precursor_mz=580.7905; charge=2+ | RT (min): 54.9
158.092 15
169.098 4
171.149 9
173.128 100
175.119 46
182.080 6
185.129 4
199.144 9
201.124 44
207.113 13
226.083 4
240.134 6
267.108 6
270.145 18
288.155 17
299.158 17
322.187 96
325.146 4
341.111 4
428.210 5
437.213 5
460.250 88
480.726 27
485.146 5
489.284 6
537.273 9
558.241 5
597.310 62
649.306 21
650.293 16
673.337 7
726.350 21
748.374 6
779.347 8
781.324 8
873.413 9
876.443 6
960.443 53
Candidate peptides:
#1 SLSFEHPSTR | 99%
Mods: none
Precursor error: +3.7 ppm
Explained intensity: 69%
Protein: Pseudouridine synthase (rluC, Q5LW27)
Protein's organism: Ruegeria pomeroyi
Measured neutral mass: 1159.566 Da
Annotated peaks:
158.092 15 y1-NH3
169.098 4 none
171.149 9 none
173.128 100 a2
175.119 46 y1
182.080 6 none
185.129 4 none
199.144 9 none
201.124 44 b2
207.113 13 none
226.083 4 none
240.134 6 none
267.108 6 internal EH
270.145 18 b3-H2O
288.155 17 b3
299.158 17 y5²⁺
322.187 96 none
325.146 4 none
341.111 4 none
428.210 5 y7-H2O²⁺
437.213 5 y7²⁺
460.250 88 y4
480.726 27 y8²⁺
485.146 5 none
489.284 6 none
537.273 9 y9²⁺
558.241 5 none
597.310 62 y5
649.306 21 none
650.293 16 none
673.337 7 none
726.350 21 y6
748.374 6 none
779.347 8 none
781.324 8 none
873.413 9 y7
876.443 6 none
960.443 53 y8

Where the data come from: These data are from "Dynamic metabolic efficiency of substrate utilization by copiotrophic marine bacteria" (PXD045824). The study covers Alteromonas macleodii and Ruegeria pomeroyi DSS-3. The sample: strain: DSS-3; material: cells; medium: acetate. The enzyme used for digestion was trypsin. Acquisition instrument: Orbitrap Fusion.